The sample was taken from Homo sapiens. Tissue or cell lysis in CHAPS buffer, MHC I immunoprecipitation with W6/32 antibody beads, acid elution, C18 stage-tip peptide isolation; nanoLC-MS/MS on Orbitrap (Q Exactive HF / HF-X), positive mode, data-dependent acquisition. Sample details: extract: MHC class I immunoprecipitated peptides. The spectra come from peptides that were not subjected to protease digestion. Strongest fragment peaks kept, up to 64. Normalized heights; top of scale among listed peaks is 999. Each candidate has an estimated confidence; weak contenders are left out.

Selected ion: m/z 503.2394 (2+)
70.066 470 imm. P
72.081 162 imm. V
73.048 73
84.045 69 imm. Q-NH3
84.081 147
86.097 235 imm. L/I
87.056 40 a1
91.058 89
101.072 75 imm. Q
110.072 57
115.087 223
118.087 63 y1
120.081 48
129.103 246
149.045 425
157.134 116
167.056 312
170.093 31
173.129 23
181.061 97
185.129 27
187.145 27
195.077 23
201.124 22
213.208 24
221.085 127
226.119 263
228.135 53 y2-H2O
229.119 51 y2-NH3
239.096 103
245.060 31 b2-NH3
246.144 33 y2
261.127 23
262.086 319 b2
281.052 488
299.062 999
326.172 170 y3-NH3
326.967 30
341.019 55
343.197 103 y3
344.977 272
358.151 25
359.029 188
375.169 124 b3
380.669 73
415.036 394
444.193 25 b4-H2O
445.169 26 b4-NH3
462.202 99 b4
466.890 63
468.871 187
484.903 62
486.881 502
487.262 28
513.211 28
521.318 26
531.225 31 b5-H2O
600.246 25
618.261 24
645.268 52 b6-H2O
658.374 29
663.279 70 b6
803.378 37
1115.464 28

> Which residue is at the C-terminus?
That is valine (V).

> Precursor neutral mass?
Subtract 1.00728 from the m/z and multiply the result by 2: 1004.464 Da.

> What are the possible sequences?
NM[Oxidation]ISSNPQV
Probability: 99%